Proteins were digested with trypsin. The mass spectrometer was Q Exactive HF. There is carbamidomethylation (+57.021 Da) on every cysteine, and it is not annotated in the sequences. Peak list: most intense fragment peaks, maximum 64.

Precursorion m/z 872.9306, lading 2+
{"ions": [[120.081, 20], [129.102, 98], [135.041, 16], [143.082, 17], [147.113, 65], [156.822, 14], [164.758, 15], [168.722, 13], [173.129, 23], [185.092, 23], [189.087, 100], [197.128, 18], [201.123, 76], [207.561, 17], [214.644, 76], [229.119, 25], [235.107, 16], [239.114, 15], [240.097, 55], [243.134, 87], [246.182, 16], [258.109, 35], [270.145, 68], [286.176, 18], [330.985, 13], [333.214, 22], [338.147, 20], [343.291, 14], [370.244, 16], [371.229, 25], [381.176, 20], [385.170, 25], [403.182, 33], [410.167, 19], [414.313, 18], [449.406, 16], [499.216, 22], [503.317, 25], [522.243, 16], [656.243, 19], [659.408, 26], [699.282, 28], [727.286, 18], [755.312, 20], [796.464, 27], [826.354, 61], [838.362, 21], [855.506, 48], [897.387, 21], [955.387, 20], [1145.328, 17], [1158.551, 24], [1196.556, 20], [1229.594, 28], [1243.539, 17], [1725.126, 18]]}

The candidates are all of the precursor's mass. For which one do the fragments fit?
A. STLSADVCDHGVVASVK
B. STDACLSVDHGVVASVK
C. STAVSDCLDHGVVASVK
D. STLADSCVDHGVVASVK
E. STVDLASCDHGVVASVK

It's E: STVDLASCDHGVVASVK. How many b and y ions does each candidate match? 7 for A, 7 for B, 7 for C, 7 for D and 10 for E.

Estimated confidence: firm
Marked peaks: y1 (147.113) | y2 (246.182) | y3 (333.214) | y5 (503.317) | y7 (659.408) | y8 (796.464) | y11 (1158.551) | y12 (1229.594) | b2 (189.087) | b4 (403.182) | y1-H2O (129.102) | b3-H2O (270.145) | b4-H2O (385.170)